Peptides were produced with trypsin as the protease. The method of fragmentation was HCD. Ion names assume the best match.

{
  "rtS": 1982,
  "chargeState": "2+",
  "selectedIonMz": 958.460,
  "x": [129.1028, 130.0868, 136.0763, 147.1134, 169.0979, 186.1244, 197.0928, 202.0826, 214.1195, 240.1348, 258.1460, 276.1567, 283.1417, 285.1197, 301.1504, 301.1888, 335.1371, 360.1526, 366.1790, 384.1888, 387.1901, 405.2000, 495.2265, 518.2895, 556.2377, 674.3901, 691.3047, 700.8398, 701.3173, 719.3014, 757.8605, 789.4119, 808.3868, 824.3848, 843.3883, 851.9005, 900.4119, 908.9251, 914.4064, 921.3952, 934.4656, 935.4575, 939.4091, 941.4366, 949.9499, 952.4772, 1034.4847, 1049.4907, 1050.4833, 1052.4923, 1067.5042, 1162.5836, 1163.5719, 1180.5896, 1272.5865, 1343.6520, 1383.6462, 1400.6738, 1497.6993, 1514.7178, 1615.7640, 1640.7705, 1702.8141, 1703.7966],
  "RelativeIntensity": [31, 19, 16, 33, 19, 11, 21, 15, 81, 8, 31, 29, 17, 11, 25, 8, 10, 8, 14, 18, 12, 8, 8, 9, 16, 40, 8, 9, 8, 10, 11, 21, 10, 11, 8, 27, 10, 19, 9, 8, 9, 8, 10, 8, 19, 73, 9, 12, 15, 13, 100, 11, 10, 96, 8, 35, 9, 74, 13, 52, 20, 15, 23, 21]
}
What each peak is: 147.1134 is y1 +K, 276.1567 is y2 +E, 405.2000 is y3 +E, 518.2895 is y4 +L, 674.3901 is y5 +R, 789.4119 is y6 +D, 952.4772 is y7 +Y, 1067.5042 is y8 +D, 1180.5896 is y9 +I, 1343.6520 is y10 +Y, 1400.6738 is y11 +G, 700.8398 is y11(2+), 1514.7178 is y12 +N, 757.8605 is y12(2+), 1615.7640 is y13 +T, 808.3868 is y13(2+), 851.9005 is y14(2+) +S, 908.9251 is y15(2+) +N, 214.1195 is b2 +VN, 301.1504 is b3 +S, 1640.7705 is b14, 129.1028 is y1-18, 130.0868 is y1-17, 258.1460 is y2-18, 387.1901 is y3-18, 934.4656 is y7-18, 935.4575 is y7-17, 1049.4907 is y8-18, 1050.4833 is y8-17, 1162.5836 is y9-18, 1163.5719 is y9-17, 1383.6462 is y11-17, 1497.6993 is y12-17, 843.3883 is y14-17(2+), 900.4119 is y15-17(2+), 197.0928 is b2-17, 283.1417 is b3-18, 384.1888 is b4-18, 556.2377 is b6-17, 719.3014 is b7-17, 691.3047 is b12-17(2+), 186.1244 is a2, 949.9499 is precursor-17(2+), 202.0826 is internal NS, 335.1371 is internal NGY, 360.1526 is internal STNG, 136.0763 is imm(Y)
Candidates, best first:
- VNSTNGYIDYDRLEEK - 0.99
Modified residues: none
Chemical formula: C82H126N22O31
Theoretical neutral mass: 1914.8959 Da
Matched intensity: 86%
Cleavages seen: 15 of 15
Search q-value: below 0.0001
Order taken from the database: none